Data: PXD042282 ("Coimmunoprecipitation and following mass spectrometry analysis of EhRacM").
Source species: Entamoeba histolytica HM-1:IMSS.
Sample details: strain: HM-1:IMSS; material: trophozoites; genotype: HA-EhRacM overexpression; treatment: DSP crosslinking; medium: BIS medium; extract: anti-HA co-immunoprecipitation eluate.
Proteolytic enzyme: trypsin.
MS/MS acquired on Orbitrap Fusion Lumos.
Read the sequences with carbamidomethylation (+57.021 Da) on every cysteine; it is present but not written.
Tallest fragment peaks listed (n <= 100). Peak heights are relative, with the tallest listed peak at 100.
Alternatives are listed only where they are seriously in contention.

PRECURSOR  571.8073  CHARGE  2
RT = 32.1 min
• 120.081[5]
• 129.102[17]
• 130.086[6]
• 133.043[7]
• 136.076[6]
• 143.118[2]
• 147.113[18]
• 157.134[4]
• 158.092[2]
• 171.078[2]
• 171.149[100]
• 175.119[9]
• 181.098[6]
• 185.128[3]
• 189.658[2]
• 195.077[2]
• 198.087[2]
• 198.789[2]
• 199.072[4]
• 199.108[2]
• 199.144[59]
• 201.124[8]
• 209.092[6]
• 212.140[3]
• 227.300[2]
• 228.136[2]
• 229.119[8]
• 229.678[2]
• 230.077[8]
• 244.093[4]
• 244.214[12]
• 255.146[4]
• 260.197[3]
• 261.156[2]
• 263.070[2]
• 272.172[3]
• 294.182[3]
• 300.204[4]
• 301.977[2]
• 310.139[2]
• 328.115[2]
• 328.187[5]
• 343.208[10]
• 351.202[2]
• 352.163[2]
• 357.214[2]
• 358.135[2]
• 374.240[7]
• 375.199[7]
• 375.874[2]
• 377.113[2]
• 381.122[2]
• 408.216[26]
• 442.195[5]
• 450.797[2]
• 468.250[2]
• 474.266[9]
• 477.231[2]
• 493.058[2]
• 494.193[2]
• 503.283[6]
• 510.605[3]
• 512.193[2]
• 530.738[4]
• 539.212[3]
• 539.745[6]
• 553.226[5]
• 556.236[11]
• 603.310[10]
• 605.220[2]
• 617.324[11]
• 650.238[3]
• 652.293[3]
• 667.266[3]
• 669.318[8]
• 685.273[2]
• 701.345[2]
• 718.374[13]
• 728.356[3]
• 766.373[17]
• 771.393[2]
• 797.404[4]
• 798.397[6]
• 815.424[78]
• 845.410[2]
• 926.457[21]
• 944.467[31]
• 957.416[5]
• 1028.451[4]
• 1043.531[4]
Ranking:
* VVEPTNENIK (prob. 0.99)
Formula: C49H83N13O18 | Theoretical neutral mass: 1141.5979 Da | Mass error: +1.9 ppm | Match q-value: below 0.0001 | Source protein: Acyl-coA synthetase, putative (EHI_131880, C4M5D7) | Protein positions: 656-665
Assigned peaks: [(147.113, "y1"), (260.197, "y2"), (374.240, "y3"), (503.283, "y4"), (617.324, "y5"), (718.374, "y6"), (815.424, "y7"), (408.216, "y7++"), (944.467, "y8"), (1043.531, "y9"), (199.144, "b2"), (328.187, "b3"), (129.102, "y1-H2O"), (130.086, "y1-NH3"), (357.214, "y3-NH3"), (701.345, "y6-NH3"), (798.397, "y7-NH3"), (926.457, "y8-H2O"), (171.149, "a2"), (181.098, "internal-PT-H2O"), (199.108, "internal-PT"), (201.124, "internal-VE-CO"), (228.136, "internal-NI"), (229.119, "internal-VE"), (244.093, "internal-NE"), (358.135, "internal-NEN"), (442.195, "internal-EPTN"), (556.236, "internal-PTNEN"), (669.318, "internal-PTNENI")]